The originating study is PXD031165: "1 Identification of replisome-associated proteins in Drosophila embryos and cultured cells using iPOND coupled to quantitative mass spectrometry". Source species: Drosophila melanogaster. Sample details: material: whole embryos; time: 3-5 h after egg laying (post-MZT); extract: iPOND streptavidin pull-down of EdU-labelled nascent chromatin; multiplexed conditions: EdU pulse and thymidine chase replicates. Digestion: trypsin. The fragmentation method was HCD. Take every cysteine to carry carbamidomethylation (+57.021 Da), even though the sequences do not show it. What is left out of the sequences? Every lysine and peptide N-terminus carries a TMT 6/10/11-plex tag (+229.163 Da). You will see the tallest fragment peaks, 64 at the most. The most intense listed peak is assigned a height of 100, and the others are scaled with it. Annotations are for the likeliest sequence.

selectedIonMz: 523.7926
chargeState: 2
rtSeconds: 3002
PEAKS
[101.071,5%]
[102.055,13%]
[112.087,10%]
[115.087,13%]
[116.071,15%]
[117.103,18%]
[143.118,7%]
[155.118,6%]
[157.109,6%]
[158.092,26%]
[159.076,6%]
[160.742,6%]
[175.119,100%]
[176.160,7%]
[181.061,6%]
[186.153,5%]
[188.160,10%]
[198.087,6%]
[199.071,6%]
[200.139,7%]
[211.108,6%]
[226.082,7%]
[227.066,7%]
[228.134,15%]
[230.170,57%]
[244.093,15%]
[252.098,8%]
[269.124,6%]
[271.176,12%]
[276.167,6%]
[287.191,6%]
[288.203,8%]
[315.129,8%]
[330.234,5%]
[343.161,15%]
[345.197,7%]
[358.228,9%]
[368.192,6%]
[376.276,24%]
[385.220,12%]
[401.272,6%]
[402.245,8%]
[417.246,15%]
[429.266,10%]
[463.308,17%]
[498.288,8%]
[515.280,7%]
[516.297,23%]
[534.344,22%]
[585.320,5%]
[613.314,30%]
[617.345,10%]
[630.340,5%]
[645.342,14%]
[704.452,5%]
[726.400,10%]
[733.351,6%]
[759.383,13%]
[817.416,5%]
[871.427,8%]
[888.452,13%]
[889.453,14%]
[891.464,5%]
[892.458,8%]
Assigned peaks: 102.055 -> immonium E, 112.087 -> immonium R-NH3, 157.109 -> y1-H2O+, 158.092 -> y1-NH3+, 175.119 -> y1+, 230.170 -> tag ion, 271.176 -> y2-NH3+, 287.191 -> b1+, 288.203 -> y2+, 330.234 -> a2+, 358.228 -> b2+, 385.220 -> y3-NH3+, 401.272 -> a3+, 402.245 -> y3+, 429.266 -> b3+, 498.288 -> b4-H2O+, 515.280 -> parent-NH3++, 516.297 -> b4+, 617.345 -> a5+, 645.342 -> b5+, 759.383 -> b6+
Sequence: GAASENIR 0.99
Elemental formula: C40[13C]4H76N13[15N]O15 | Mass error: -1.2 ppm | Explained intensity: 46% | Protein match: Transcription factor (stwl, Q24156) | Residues: 822-829 | Organism: Drosophila melanogaster